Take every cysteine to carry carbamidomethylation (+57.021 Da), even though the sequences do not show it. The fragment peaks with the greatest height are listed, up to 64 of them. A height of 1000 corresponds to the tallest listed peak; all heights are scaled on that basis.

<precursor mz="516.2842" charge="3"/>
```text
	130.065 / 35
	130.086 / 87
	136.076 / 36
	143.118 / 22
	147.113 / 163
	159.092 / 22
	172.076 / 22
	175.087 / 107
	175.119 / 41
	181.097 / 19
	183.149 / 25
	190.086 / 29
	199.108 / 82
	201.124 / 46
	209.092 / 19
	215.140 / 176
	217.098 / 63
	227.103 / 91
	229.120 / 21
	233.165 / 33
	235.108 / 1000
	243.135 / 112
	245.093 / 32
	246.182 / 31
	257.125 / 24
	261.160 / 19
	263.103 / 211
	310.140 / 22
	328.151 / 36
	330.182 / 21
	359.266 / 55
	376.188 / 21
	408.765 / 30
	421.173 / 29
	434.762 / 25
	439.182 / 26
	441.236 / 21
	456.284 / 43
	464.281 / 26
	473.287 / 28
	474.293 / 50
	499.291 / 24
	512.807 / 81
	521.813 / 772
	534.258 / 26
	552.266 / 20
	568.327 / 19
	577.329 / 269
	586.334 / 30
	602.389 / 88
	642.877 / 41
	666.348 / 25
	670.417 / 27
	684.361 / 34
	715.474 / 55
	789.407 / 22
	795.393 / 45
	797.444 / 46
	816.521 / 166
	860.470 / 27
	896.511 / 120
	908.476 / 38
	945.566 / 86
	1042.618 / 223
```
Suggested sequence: unassigned
Precursor neutral mass: 1545.831 Da

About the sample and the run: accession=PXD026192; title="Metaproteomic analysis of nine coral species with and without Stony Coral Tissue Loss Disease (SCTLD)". Sample details: organism: Meandrina meandrites; material: coral nubbin (tissue with skeleton). The protease used was trypsin. The data come from Orbitrap Fusion Lumos.